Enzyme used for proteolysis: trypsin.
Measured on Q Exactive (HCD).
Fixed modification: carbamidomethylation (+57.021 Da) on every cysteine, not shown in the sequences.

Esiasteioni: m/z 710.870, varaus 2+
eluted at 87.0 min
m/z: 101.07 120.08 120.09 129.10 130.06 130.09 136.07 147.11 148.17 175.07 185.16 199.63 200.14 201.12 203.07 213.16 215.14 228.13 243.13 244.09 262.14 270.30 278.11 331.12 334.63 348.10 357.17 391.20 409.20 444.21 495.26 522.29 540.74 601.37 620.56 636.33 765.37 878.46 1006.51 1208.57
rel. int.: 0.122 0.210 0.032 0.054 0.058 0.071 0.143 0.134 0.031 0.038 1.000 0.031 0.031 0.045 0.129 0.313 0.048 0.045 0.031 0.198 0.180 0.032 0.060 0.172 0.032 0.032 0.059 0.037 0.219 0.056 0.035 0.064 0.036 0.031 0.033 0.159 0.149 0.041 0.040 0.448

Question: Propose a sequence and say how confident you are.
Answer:
* VISDQIENIFDK	99%

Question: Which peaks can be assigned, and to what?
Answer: 147.11 y1; 262.14 y2; 409.20 y3; 522.29 y4; 636.33 y5; 765.37 y6; 878.46 y7; 1006.51 y8; 1208.57 y10; 213.16 b2; 129.10 y1-H2O; 130.09 y1-NH3; 391.20 y3-H2O; 185.16 a2; 175.07 int. SD-CO; 200.14 int. NI-CO; 201.12 int. IS; 203.07 int. SD; 215.14 int. IE-CO; 228.13 int. NI; 243.13 int. IE; 244.09 int. DQ; 331.12 int. SDQ; 357.17 int. DQI; 444.21 int. ISDQ; 101.07 immonium Q; 120.08 immonium F

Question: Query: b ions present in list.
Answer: b2.

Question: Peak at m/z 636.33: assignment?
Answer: The signal at m/z 636.33 is annotated y5: the last 5 residues (NIFDK), charge 1+.

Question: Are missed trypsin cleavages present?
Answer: Count: 0.

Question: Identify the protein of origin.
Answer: Dynein light intermediate chain (bma-dli-1, A0A1U7F3S8), residues 164 to 175.